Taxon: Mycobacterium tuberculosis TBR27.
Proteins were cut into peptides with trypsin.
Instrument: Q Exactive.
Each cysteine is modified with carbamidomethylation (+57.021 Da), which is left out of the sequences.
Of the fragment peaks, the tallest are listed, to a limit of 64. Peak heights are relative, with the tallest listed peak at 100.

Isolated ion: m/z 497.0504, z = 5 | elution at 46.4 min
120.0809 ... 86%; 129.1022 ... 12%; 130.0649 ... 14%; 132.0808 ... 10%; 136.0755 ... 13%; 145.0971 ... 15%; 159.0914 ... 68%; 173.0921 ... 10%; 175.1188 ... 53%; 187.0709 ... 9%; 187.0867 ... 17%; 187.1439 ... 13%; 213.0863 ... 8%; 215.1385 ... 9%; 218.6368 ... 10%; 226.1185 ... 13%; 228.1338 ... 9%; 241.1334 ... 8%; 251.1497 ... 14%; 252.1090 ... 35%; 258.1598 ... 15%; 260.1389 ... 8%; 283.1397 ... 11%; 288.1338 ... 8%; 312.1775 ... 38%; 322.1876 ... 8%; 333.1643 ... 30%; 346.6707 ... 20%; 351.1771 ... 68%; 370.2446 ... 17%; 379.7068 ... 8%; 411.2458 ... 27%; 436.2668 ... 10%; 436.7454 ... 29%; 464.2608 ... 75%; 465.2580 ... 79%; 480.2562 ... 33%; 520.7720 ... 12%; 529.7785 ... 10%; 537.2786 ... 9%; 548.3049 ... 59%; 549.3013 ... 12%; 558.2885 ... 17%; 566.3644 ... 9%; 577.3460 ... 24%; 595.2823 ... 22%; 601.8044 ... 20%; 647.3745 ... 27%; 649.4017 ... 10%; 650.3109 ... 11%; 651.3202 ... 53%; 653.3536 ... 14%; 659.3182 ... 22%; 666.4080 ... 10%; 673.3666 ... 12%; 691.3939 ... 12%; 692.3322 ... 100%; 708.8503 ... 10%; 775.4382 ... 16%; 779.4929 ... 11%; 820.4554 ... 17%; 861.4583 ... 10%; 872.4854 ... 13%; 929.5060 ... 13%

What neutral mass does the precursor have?
Result 2480.216 Da; calc: (m/z − 1.00728) × 5.

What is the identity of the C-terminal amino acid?
Arginine, symbol R.

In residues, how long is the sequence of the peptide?
It has 22 residues.

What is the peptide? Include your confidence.
#1 HNVILNSTWVDSGEGPQVHVHR (confidence 0.90)

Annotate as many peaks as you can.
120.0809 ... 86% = ?; 129.1022 ... 12% = ?; 130.0649 ... 14% = ?; 132.0808 ... 10% = ?; 136.0755 ... 13% = ?; 145.0971 ... 15% = ?; 159.0914 ... 68% = Imm-W; 173.0921 ... 10% = ?; 175.1188 ... 53% = y1; 187.0709 ... 9% = int. GE; 187.0867 ... 17% = ?; 187.1439 ... 13% = ?; 213.0863 ... 8% = ?; 215.1385 ... 9% = ?; 218.6368 ... 10% = ?; 226.1185 ... 13% = int. PQ; 228.1338 ... 9% = int. LN; 241.1334 ... 8% = ?; 251.1497 ... 14% = ?; 252.1090 ... 35% = b2; 258.1598 ... 15% = ?; 260.1389 ... 8% = int. TW-CO; 283.1397 ... 11% = int. GPQ; 288.1338 ... 8% = int. TW; 312.1775 ... 38% = y2; 322.1876 ... 8% = ?; 333.1643 ... 30% = b3-H2O; 346.6707 ... 20% = ?; 351.1771 ... 68% = b3; 370.2446 ... 17% = ?; 379.7068 ... 8% = y6-NH3++; 411.2458 ... 27% = y3; 436.2668 ... 10% = a4; 436.7454 ... 29% = y7++; 464.2608 ... 75% = b4; 465.2580 ... 79% = y8++; 480.2562 ... 33% = ?; 520.7720 ... 12% = y9-H2O++; 529.7785 ... 10% = y9++; 537.2786 ... 9% = ?; 548.3049 ... 59% = y4; 549.3013 ... 12% = y4 M+1; 558.2885 ... 17% = y10++; 566.3644 ... 9% = ?; 577.3460 ... 24% = b5; 595.2823 ... 22% = ?; 601.8044 ... 20% = y11++; 647.3745 ... 27% = y5; 649.4017 ... 10% = ?; 650.3109 ... 11% = y12-H2O++; 651.3202 ... 53% = ?; 653.3536 ... 14% = ?; 659.3182 ... 22% = y12++; 666.4080 ... 10% = ?; 673.3666 ... 12% = ?; 691.3939 ... 12% = b6; 692.3322 ... 100% = ?; 708.8503 ... 10% = y13++; 775.4382 ... 16% = y6; 779.4929 ... 11% = ?; 820.4554 ... 17% = ?; 861.4583 ... 10% = b8-H2O; 872.4854 ... 13% = y7; 929.5060 ... 13% = y8
Apparently also in the isolation window: LHATNNFPDFTGR (3+, m/z 497.24): b2 251.1497, b3 322.1876, y4 480.2562, b5 537.2786, y5 595.2823, b6 651.3202, y6 692.3322